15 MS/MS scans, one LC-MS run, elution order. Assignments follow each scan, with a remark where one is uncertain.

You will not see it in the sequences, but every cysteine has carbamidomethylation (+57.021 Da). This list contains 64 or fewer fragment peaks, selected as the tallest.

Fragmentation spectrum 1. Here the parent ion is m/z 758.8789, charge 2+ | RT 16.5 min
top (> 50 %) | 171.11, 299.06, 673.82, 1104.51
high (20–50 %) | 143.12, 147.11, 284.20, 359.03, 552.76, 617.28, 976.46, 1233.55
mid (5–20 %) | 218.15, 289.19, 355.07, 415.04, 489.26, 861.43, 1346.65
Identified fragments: none made
Call: none found

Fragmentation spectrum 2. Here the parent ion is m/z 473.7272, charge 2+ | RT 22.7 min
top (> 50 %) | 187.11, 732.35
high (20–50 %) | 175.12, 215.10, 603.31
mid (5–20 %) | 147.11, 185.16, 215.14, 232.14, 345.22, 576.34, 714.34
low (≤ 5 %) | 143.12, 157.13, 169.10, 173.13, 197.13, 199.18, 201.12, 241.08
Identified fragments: none made
Call: unassigned

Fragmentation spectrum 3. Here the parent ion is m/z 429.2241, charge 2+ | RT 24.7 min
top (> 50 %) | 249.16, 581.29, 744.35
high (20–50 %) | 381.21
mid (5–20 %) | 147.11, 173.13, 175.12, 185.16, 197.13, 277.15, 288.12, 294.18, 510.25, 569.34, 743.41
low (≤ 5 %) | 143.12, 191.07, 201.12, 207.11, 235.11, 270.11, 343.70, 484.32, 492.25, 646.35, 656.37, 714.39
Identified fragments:
y1 147.11
int(YA-CO) 207.11
int(YA) 235.11
a2 249.16
int(AES-H2O) 270.11
b2 277.15
int(AES) 288.12
y2 294.18
y3 381.21
y4-H2O 492.25
y4 510.25
y5 581.29
y6 744.35
Call: IYAESFK
Estimated confidence: confident, 98%
Mods: none
Precursor mass error: +0.7 ppm

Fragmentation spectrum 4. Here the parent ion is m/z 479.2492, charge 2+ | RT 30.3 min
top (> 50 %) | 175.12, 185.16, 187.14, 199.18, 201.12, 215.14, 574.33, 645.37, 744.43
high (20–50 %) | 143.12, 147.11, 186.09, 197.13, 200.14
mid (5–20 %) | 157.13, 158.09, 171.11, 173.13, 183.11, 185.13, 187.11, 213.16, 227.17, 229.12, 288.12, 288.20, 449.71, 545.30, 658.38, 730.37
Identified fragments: none made
Call: unknown

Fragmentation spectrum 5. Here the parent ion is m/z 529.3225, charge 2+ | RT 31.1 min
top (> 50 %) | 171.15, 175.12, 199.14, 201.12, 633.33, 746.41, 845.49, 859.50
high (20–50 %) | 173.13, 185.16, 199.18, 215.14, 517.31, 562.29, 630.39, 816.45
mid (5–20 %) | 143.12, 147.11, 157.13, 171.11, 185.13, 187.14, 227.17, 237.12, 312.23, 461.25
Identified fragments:
int(LA-CO) 157.13
a2 171.15
y1 175.12
int(LA) 185.13
b2 199.14
int(IL-CO) 199.18
int(IL) 227.17
b3 312.23
y5 461.25
y6 562.29
y7 633.33
y8 746.41
y9 859.50
Call: VVILATGSAAR
Estimated confidence: confident, 98%
Mods: none
Precursor mass error: +1.2 ppm

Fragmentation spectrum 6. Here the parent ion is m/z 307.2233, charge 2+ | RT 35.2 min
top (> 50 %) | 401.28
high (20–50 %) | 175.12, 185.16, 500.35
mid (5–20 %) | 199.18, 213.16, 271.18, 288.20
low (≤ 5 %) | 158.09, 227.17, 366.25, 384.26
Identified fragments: none made
Call: unassigned

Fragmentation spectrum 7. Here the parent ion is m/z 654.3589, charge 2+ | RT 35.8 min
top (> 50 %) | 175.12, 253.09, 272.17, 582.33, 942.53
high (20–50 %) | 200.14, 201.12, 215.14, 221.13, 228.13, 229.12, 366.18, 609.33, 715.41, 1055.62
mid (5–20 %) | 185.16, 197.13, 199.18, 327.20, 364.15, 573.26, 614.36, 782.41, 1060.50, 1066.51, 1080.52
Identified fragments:
y1 175.12
int(LT-H2O) 197.13
int(IN-CO) 200.14
int(LT) 215.14
int(IN) 228.13
b2 253.09
b3 366.18
y6 614.36
y7 715.41
y9 942.53
y10 1055.62
Call: DHINLTGATPLR
Estimated confidence: fairly confident, 90%
Mods: none
Precursor mass error: +3.0 ppm

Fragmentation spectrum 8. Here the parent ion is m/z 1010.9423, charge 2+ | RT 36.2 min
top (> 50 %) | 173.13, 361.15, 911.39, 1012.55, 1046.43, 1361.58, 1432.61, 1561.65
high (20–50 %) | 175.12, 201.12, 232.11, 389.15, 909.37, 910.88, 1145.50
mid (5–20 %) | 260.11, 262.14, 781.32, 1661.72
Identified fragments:
a2 173.13
b2 201.12
int(VC-CO) 232.11
int(VC) 260.11
y2 262.14
b3 361.15
int(CVE) 389.15
y6 781.32
y7 909.37
y15^2+ 910.88
y15^2+ isotope 911.39
y8 1046.43
y9 1145.50
y11 1361.58
y12 1432.61
y13 1561.65
Call: TVCVEASEVHQMEQMDK
Estimated confidence: confident, 99%
Mods: only the fixed ones
Precursor mass error: +0.0 ppm

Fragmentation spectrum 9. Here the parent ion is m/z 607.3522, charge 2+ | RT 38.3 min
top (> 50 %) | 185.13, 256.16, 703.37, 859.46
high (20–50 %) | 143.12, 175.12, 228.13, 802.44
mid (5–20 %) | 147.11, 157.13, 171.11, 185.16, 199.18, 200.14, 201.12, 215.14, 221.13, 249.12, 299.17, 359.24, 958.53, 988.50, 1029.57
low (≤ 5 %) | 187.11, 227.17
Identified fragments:
int(AV-CO) 143.12
a2 157.13
int(AV) 171.11
y1 175.12
b2 185.13
int(AVG) 228.13
b3 256.16
int(AAVG) 299.17
y3 359.24
y7 703.37
y8 802.44
y9 859.46
y10 958.53
y11 1029.57
Call: IAAVGVGTADALR
Estimated confidence: confident, 98%
Mods: none
Precursor mass error: +5.9 ppm

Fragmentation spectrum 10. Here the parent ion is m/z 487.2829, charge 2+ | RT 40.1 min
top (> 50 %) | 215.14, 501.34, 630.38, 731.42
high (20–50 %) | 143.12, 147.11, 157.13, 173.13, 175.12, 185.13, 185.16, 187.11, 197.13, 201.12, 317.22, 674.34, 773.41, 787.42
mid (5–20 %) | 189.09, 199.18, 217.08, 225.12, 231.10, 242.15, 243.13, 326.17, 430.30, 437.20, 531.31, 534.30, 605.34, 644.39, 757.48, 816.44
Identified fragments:
y1 147.11
int(AL-CO) 157.13
int(AL) 185.13
a2 215.14
b2-H2O 225.12
int(TE) 231.10
int(ALG) 242.15
b2 243.13
y3 317.22
b3-H2O 326.17
y4 430.30
y5 501.34
y6 630.38
y7 731.42
Call: ELTEALGIK
Estimated confidence: fairly confident, 95%
Mods: none
Precursor mass error: +2.1 ppm

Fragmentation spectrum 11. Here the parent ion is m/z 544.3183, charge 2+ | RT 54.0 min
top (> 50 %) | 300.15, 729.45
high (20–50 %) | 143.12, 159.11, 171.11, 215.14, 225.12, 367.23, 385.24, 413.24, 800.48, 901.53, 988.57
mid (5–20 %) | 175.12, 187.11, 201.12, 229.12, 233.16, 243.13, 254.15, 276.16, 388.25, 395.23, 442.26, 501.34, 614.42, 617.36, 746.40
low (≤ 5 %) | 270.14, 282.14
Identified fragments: none made
Call: unknown

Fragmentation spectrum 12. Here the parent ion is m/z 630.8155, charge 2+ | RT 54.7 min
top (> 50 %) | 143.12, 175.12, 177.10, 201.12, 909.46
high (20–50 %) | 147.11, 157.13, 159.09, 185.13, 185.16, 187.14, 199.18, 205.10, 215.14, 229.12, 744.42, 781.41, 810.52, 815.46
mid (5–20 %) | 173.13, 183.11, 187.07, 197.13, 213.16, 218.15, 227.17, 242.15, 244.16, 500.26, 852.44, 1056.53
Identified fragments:
y1 147.11
a2 177.10
b2 205.10
y5-NH3 500.26
y7 781.41
y8 852.44
y9 909.46
y10 1056.53
Call: GFFGAYTDGVVK
Estimated confidence: fairly confident, 90%
Mods: none
Precursor mass error: -1.7 ppm

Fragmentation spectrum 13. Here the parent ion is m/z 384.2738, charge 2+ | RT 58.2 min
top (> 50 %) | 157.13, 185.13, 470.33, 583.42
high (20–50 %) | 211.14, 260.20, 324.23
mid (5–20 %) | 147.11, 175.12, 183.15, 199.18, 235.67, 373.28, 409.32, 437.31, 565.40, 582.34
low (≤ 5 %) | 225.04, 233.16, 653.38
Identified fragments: none made
Call: no reliable match

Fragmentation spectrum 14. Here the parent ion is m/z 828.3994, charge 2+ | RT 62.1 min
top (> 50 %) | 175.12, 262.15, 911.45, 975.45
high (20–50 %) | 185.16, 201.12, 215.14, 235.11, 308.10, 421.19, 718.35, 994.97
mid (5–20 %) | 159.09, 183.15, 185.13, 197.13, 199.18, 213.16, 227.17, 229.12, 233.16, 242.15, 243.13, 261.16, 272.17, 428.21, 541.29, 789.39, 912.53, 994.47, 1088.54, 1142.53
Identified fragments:
y1 175.12
a2 233.16
b2 261.16
b3 421.19
y6 718.35
y7 789.39
y9-CH4SO 911.45
y9 975.45
y10 1088.54
Call: LFCFIGEAPVM[Oxidation]EAR
Estimated confidence: fairly confident, 95%
Mods: oxidation on M11
Precursor mass error: -0.3 ppm

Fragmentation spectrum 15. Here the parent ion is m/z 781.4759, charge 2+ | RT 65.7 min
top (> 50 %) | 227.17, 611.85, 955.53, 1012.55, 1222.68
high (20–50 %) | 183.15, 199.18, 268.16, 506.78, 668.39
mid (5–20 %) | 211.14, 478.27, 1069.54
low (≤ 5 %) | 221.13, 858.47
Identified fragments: none made
Call: unassigned

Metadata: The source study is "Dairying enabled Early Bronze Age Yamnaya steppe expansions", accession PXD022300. Conditions of this sample: organism: Homo sapiens; material: dental calculus (ancient). Proteolytic enzyme: trypsin. Data were collected on Q Exactive HF.